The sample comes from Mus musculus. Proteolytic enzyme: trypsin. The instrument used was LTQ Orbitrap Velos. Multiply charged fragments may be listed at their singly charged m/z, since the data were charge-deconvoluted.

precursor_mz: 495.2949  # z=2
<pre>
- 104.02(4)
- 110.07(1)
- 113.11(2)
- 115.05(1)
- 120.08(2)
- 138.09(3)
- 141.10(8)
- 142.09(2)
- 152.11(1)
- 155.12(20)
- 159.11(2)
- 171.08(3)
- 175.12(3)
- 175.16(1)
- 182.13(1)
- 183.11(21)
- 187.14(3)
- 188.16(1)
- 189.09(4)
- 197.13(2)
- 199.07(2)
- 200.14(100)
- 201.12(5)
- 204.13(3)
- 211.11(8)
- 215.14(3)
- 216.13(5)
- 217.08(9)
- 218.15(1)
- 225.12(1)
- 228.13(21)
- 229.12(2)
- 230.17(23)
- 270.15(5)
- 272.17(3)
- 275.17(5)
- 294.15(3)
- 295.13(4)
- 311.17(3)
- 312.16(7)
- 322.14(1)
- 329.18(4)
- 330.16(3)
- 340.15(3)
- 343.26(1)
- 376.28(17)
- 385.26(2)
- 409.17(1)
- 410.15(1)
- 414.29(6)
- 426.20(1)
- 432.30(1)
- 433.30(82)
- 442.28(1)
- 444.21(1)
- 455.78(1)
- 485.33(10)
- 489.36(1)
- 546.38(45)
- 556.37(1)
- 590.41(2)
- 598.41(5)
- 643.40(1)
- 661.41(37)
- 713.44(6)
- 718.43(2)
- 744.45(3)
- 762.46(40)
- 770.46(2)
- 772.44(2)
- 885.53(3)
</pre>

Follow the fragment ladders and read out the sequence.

Converting the precursor at m/z 495.2949 (2+) to neutral mass gives 988.575 Da.

y ions in order from the C-terminus, measured from water plus a proton (19.018):
y1 376.28: +357.26 = K(+229.16)
y2 433.30: +57.02 = G
y3 546.38: +113.08 = L/I
y4 661.41: +115.03 = D
y5 762.46: +101.05 = T
Between the last y ion and the whole peptide (MH+): 227.12 = a mass that would fit A + R, or L/I + N, or Q + V

b ladder, read from the N-terminal end, beginning with a proton (1.007):
b2 228.13: +227.12 = a mass that would fit A + R, or L/I + N, or Q + V
b3 329.18: +101.05 = T
b4 444.21: +115.03 = D
Interval from the last b ion to the full peptide (MH+ less H2O): 527.36 = residues not identified by this step

What the steps support is <227.12>TDLGK[TMT6plex]; they leave the rest open. Leu and Ile weigh the same, so both are written L.

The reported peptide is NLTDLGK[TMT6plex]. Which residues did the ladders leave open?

NL accounts for the 227.12 gap (calc. 227.127).
Peptide mass: 988.576 Da (calculated).

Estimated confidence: 0.98
Explained peaks: 376.28 [y1], 433.30 [y2], 546.38 [y3], 661.41 [y4], 762.46 [y5], 228.13 [b2], 329.18 [b3], 444.21 [b4], 643.40 [y4-H2O], 744.45 [y5-H2O], 211.11 [b2-NH3], 311.17 [b3-H2O], 312.16 [b3-NH3], 426.20 [b4-H2O], 200.14 [a2], 187.14 [int LT-CO], 189.09 [int TD-CO], 197.13 [int LT-H2O], 199.07 [int TD-H2O], 201.12 [int DL-CO], 215.14 [int LT], 217.08 [int TD], 229.12 [int DL], 330.16 [int LTD], 230.17 [intact tag]